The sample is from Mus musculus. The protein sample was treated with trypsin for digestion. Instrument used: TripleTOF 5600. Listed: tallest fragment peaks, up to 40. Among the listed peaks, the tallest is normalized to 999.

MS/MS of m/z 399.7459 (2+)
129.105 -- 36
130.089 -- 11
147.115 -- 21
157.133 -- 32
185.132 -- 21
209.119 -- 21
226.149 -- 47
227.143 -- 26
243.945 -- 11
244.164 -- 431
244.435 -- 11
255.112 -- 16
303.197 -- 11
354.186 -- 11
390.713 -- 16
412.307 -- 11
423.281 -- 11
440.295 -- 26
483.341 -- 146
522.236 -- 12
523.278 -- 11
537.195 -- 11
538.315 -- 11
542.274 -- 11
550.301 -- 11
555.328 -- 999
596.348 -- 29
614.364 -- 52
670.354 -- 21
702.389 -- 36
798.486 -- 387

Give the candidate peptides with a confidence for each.
AIVRDPK (0.85); another sequence or form (0.15)

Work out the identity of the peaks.
y1-18: 129.105
y1-17: 130.089
y1: 147.115
a2: 157.133
b2: 185.132
y2-17: 227.143
y2: 244.164
a4: 412.307
b4: 440.295
b5: 555.328
y5-18: 596.348
y5: 614.364
precursor: 798.486

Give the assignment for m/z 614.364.
mz=614.364; ion=y5; description=the last 5 residues (VRDPK), charge 1+

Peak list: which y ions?
y1, y2 and y5.